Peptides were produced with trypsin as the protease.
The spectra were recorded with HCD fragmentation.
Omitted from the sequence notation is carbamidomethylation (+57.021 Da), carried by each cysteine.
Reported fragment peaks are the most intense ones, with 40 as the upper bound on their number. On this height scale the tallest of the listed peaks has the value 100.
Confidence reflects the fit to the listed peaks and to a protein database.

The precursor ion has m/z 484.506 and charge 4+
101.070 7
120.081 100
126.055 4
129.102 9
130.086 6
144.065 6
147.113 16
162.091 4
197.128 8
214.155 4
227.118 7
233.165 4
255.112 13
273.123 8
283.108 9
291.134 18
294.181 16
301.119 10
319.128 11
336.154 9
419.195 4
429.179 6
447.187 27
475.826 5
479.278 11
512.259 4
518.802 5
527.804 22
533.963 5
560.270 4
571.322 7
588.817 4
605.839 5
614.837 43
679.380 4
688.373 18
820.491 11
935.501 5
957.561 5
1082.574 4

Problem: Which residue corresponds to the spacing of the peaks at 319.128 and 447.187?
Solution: Observed difference: 128.059. Matching residue: glutamine (Q). Residue mass: 128.059.

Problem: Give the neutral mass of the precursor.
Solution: Mass (neutral) 1933.995 Da, computed as (m/z − 1.00728) × 4.

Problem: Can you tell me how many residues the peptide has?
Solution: 16 residues in total.

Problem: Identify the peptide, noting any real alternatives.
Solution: (ac)-EFQLFSSPHGKDLLFK
How sure: 99%

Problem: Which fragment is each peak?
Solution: 147.113 (y1+), 294.181 (y2+), 820.491 (y7+), 957.561 (y8+), 479.278 (y8++), 527.804 (y9++), 571.322 (y10++), 614.837 (y11++), 688.373 (y12++), 319.128 (b2+), 447.187 (b3+), 560.270 (b4+), 129.102 (y1-H2O+), 130.086 (y1-NH3+), 518.802 (y9-H2O++), 605.839 (y11-H2O++), 301.119 (b2-H2O+), 429.179 (b3-H2O+), 144.065 (a1+), 291.134 (a2+), 419.195 (a3+), 101.070 (Q immonium), 120.081 (F immonium)

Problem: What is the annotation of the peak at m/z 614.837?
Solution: At m/z 614.837 the ion is y11++, which denotes the last 11 residues (SSPHGKDLLFK), charge 2+.

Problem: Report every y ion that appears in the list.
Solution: y1, y2, y7, y8, y9, y10, y11 and y12.

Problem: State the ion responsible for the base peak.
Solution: mz=120.081; ion=F immonium; description=the immonium ion of phenylalanine